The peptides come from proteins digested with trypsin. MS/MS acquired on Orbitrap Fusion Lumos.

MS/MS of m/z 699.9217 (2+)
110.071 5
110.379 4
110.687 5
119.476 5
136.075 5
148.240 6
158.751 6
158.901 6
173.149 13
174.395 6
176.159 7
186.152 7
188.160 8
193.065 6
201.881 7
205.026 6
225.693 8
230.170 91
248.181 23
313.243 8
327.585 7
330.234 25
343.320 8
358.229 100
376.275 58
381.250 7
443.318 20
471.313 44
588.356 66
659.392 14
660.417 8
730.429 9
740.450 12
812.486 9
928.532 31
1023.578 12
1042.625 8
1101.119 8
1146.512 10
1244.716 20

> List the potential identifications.
- (tmt)-QLPTAAPDK(tmt) - near certain

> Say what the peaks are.
230.170 cleaved tag, 330.234 a1+, 358.229 b1+, 376.275 y1+, 443.318 a2+, 471.313 b2+, 588.356 y3+, 659.392 y4+, 730.429 y5+, 740.450 b5+, 928.532 y7+

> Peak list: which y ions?
y1, y3, y4, y5 and y7.

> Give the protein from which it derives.
cAMP-regulated phosphoprotein 19 (ARPP19, A0A8C0TTR9), residues 76 to 84.